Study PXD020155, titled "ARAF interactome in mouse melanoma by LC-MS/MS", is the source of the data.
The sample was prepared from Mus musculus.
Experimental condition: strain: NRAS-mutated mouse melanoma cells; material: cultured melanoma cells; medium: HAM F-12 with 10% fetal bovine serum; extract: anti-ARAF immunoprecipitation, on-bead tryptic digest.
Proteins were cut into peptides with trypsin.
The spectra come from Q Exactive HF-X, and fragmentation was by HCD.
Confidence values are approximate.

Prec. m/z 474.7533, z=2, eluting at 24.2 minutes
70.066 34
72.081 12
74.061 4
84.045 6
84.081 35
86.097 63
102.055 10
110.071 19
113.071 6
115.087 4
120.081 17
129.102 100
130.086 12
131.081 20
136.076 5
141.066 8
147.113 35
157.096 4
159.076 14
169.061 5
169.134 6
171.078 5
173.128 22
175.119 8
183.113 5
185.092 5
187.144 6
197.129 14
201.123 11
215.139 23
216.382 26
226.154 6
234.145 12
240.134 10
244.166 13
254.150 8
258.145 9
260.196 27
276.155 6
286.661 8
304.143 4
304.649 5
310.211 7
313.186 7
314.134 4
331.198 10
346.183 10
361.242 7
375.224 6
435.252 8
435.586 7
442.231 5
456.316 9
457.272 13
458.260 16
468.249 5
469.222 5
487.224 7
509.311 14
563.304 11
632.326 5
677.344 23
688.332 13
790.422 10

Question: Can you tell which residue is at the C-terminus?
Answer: Lysine, written K.

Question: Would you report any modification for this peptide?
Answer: The answer is no.

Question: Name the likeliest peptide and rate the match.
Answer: ASLNSTVEK
Probability correct: 99%

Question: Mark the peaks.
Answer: 147.113 y1, 276.155 y2, 375.224 y3, 563.304 y5, 677.344 y6, 790.422 y7, 159.076 b2, 129.102 y1-H2O, 130.086 y1-NH3, 258.145 y2-H2O, 458.260 y4-H2O, 141.066 b2-H2O, 254.150 b3-H2O, 131.081 a2, 244.166 a3, 72.081 immonium V, 74.061 immonium T, 84.045 immonium E-H2O, 84.081 immonium K-NH3, 86.097 immonium L/I, 102.055 immonium E

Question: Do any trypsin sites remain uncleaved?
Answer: It has none.

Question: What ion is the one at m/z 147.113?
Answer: The peak at m/z 147.113 is assigned to y1, which represents the last residue (K), charge 1+.

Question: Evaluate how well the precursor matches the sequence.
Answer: The theoretical value, m/z 474.7535, yields a relative error of -0.3 ppm.